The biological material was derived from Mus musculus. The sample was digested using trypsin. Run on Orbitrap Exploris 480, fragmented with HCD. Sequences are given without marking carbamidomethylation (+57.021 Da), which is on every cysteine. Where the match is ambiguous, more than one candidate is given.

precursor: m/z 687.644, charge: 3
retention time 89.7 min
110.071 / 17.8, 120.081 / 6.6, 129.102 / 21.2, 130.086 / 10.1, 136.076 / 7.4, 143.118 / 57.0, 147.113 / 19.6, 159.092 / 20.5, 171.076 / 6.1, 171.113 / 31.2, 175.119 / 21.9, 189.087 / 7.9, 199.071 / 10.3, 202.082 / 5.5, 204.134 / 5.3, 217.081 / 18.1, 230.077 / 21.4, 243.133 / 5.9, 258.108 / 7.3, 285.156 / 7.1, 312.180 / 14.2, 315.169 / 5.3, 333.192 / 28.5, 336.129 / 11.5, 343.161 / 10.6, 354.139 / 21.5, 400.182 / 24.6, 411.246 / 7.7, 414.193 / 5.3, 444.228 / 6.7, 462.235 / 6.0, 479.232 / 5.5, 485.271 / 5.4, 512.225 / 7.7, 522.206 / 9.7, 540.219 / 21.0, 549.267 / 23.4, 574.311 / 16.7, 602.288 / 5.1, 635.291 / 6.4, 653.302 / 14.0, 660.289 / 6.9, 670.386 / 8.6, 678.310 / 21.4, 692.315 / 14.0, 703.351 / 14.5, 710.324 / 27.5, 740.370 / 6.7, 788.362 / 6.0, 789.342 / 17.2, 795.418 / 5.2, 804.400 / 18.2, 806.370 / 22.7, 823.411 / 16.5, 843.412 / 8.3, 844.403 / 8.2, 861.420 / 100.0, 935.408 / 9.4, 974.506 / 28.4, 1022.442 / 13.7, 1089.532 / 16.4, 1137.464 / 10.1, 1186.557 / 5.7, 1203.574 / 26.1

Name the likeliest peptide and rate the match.
ESHWIGLTDSEQESEWK, very high

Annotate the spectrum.
110.07 -> imm(H); 129.10 -> y1-H2O; 130.09 -> y1-NH3; 143.12 -> IG-CO internal; 147.11 -> y1; 159.09 -> imm(W); 171.11 -> IG internal; 189.09 -> a2; 199.07 -> b2-H2O; 217.08 -> b2; 258.11 -> EQ internal; 333.19 -> y2; 336.13 -> b3-H2O; 354.14 -> b3; 444.23 -> y3-H2O; 462.24 -> y3; 512.23 -> a4; 522.21 -> b4-H2O; 540.22 -> b4; 549.27 -> y4; 635.29 -> b5-H2O; 653.30 -> b5; 678.31 -> y5; 692.32 -> b12++; 710.32 -> b6; 788.36 -> y6-H2O; 789.34 -> y6-NH3; 795.42 -> a7; 806.37 -> y6; 823.41 -> b7; 935.41 -> y7; 1022.44 -> y8; 1137.46 -> y9

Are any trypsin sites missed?
The peptide contains none.

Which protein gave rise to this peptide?
Collectin-12 (Colec12, Q8K4Q8), residues 662 to 678.

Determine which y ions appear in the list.
y1, y2, y3, y4, y5, y6, y7, y8 and y9.